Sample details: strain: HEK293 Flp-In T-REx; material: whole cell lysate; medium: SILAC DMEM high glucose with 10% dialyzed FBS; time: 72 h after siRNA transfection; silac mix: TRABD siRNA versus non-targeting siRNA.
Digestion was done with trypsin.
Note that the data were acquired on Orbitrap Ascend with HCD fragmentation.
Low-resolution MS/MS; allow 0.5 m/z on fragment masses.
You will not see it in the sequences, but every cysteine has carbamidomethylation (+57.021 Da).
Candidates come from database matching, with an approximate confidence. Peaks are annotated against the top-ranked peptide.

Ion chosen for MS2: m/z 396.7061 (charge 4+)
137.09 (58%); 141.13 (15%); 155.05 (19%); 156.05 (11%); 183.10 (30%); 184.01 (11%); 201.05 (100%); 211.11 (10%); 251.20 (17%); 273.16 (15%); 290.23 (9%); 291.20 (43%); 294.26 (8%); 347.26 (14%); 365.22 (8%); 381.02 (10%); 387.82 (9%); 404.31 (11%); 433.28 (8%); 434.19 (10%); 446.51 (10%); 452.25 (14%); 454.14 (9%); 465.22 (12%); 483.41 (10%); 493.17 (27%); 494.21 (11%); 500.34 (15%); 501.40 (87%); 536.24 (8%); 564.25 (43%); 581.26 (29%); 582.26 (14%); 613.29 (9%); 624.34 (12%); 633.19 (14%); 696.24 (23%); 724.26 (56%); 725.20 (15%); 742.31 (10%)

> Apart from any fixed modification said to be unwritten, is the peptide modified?
Yes. The peptide carries the following: a heavy SILAC label on K12 and a heavy SILAC label on K13.

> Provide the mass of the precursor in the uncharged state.
Neutral mass = 4 × (m/z − 1.00728) = 1582.795 Da.

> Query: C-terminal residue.
K = lysine.

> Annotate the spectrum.
137.09 y1-H2O
155.05 y1
201.05 a2
211.11 b2-H2O
251.20 y4^2
273.16 y2-H2O
291.20 y2
387.82 y6^2
404.31 y3
501.40 y4

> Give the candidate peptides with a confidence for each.
#1 DLEEDHACIPIK(+8.01)K(+8.01) (prob. 0.99)

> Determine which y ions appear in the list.
y1, y2, y3, y4 and y6.